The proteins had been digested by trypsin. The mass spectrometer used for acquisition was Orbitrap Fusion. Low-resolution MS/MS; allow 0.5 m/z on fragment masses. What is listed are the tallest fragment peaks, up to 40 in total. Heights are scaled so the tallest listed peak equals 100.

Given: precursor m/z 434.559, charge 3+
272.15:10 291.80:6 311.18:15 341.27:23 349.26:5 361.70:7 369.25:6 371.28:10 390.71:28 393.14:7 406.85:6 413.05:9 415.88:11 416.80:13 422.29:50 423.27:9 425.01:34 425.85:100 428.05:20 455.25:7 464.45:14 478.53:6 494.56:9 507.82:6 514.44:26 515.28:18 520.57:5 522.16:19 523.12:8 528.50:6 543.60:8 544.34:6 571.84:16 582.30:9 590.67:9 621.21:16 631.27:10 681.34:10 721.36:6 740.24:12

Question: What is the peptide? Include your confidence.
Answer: RAPEQVVEAM[+15.9949]R
Confidence in the match: 99%

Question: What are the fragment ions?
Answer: y7^2+ 425.01; b7^2+ 390.71; b6^2+ 341.27; y4 522.16; y5 621.21; y5^2+ 311.18; b6 681.34; b5 582.30; y4 M+1 523.12; b8^2+ 455.25; y3 393.14; b5^2+ 291.80

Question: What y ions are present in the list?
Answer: y3, y4, y5 and y7.

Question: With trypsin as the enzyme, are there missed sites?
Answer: 1, namely after R1.

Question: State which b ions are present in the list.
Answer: b5, b6, b7 and b8.

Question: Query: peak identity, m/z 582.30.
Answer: m/z 582.30, ion b5, the first 5 residues (RAPEQ), charge 1+.